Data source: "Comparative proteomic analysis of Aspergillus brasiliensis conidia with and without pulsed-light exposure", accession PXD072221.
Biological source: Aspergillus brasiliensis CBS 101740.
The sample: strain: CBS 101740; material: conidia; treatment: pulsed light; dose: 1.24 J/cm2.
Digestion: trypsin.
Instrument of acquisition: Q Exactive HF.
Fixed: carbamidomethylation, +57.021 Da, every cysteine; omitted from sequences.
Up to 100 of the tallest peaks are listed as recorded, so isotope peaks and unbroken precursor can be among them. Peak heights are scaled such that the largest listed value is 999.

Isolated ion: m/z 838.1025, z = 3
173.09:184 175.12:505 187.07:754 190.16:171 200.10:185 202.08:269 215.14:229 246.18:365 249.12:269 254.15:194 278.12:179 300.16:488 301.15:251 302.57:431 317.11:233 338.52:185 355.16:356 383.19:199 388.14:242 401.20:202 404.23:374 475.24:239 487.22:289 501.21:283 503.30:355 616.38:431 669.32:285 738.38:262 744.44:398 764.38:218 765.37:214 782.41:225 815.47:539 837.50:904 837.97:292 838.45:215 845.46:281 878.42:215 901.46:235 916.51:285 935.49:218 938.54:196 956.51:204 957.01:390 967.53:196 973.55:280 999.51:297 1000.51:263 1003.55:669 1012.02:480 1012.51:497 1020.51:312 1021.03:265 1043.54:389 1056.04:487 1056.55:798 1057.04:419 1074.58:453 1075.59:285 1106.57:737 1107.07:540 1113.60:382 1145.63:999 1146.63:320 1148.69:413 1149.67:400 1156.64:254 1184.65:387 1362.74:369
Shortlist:
1. NSPEQLIVASNDVAASTAQLVAASR: 99%
Monoisotopic mass: 2511.2929 Da | Precursor error: -2.9 ppm | Matched intensity: 31% | Source protein: Cytoskeleton assembly control protein Sla2 (ASPBRDRAFT_61705, A0A1L9V320) | Residues: 927-951 | Measured neutral mass: 2511.286 Da
Fragment annotation:
- 175.12: y1
- 202.08: b2
- 301.15: internal-TAQ
- 317.11: internal-SND
- 355.16: internal-PEQ
- 404.23: y4
- 503.30: y5
- 616.38: y6
- 669.32: b6
- 744.44: y7
- 764.38: b7-H2O
- 765.37: b7-NH3
- 782.41: b7
- 815.47: y8
- 916.51: y9
- 935.49: b9-NH3
- 1003.55: y10
- 1074.58: y11
- 1145.63: y12
- 1146.63: y12 isotope